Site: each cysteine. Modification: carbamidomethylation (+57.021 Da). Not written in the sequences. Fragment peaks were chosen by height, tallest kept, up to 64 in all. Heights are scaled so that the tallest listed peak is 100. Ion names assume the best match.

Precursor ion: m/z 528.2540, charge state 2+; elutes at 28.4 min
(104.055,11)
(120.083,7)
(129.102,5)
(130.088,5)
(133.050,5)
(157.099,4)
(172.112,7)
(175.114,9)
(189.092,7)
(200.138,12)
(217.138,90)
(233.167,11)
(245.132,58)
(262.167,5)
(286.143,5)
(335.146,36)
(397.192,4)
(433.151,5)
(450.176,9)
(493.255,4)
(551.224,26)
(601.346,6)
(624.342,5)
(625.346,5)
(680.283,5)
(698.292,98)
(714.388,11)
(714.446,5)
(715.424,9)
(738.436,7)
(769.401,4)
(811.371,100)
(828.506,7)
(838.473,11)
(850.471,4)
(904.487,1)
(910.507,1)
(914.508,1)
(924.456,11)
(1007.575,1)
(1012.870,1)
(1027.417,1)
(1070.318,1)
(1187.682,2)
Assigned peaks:
* 811.371 = y6
* 698.292 = y5
* 217.138 = a2
* 245.132 = b2
* 335.146 = y2
* 551.224 = y4
* 104.055 = immonium M
* 924.456 = y7
* 450.176 = y3
* 120.083 = immonium F
* 433.151 = y3-NH3
* 680.283 = y5-H2O
Peptide: MIIFTDCR (99%)
Mods: only the fixed ones
Elemental formula: C45H74N12O13S2
Calculated monoisotopic mass: 1054.4940 Da
Precursor mass error: -0.5 ppm
Backbone bonds with an ion: 6 of 7
Species: Cicer arietinum
Residues whose order the peaks leave open: C7-R8

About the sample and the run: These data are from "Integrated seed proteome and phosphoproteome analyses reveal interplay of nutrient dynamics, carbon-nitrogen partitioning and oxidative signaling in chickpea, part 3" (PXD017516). The sample analysed here came from Cicer arietinum. Proteolytic enzyme: trypsin. The mass spectrometer was TripleTOF 6600.